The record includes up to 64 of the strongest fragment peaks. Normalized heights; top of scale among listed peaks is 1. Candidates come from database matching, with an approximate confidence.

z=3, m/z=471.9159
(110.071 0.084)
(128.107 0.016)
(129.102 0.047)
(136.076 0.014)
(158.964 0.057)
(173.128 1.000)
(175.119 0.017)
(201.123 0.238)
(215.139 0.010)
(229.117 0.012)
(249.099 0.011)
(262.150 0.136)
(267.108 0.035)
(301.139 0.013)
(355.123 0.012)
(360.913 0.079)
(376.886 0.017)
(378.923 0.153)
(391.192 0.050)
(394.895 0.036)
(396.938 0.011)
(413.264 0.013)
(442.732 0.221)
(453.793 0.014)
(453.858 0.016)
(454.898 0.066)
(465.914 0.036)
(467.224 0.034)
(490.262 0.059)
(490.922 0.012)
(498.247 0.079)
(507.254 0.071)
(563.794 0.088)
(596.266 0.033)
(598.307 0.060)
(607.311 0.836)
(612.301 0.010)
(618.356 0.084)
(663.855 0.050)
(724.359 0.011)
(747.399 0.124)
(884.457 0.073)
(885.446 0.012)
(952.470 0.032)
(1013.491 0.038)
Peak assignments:
- 110.071: immonium H
- 173.128: a2
- 175.119: y1
- 201.123: b2
- 229.117: int(VE)
- 249.099: int(EH-18)
- 262.150: y2
- 267.108: int(EH)
- 391.192: y3
- 442.732: y7(2+)
- 465.914: p-18(3+)
- 467.224: int(SLEH)
- 490.262: y4
- 498.247: y8-18(2+)
- 507.254: y8(2+)
- 563.794: y9(2+)
- 598.307: y10-18(2+)
- 607.311: y10(2+)
- 618.356: y5
- 663.855: y11(2+)
- 747.399: y6
- 884.457: y7
- 1013.491: y8
Interpretation: SLSLEHEKVESR
Chance of being right: 99%
Other candidates: none
Elemental formula: C59H100N18O22
Calculated monoisotopic mass: 1412.7260 Da
Mass error: -0.1 ppm
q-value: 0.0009
Stretches of unproven order: none

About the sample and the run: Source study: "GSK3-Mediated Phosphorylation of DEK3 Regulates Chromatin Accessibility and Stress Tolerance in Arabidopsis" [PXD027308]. The analysed material came from Arabidopsis thaliana. The proteins underwent trypsin digestion. Peptides were fragmented with HCD and the spectra were recorded on Q Exactive.